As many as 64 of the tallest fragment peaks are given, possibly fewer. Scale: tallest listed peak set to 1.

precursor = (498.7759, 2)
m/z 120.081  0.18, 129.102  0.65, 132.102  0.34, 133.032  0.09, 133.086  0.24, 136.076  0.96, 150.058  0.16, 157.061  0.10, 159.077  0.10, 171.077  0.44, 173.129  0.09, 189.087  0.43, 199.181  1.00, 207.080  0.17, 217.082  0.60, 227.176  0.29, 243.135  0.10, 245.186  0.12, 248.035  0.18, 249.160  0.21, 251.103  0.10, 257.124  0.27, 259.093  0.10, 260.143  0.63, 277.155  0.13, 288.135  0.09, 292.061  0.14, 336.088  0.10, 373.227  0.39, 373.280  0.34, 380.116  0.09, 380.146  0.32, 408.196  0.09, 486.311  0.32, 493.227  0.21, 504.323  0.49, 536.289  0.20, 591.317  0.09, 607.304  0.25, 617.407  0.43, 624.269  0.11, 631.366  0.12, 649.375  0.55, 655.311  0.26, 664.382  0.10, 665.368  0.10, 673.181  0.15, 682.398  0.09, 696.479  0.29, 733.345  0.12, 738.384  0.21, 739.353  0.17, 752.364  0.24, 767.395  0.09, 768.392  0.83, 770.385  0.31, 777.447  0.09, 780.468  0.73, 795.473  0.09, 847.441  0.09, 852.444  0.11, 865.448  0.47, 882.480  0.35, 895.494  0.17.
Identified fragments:
136.08  immonium Y
780.47  y6
217.08  b2
504.32  y4
865.45  b7
617.41  y5
189.09  a2
373.23  internal-LMK
132.10  y1
373.28  y3
380.15  b3
486.31  y4-H2O
227.18  y2-H2O
752.36  b6
493.23  b4
536.29  internal-YLMK
895.49  y7
245.19  y2
624.27  b5
847.44  b7-H2O
408.20  internal-YLM
Possible identities:
#1 TDYLMKIL (prob. 99%)
Chemical formula: C46H77N9O13S
Mass error: +1.1 ppm
Intensity explained: 43%
Cleavages seen: 7 of 7
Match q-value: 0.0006

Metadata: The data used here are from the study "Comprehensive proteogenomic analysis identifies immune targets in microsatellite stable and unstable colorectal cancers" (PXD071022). Taxon: Homo sapiens. The peptides under study were measured in the absence of a protease digestion step. Which instrument? Orbitrap Ascend.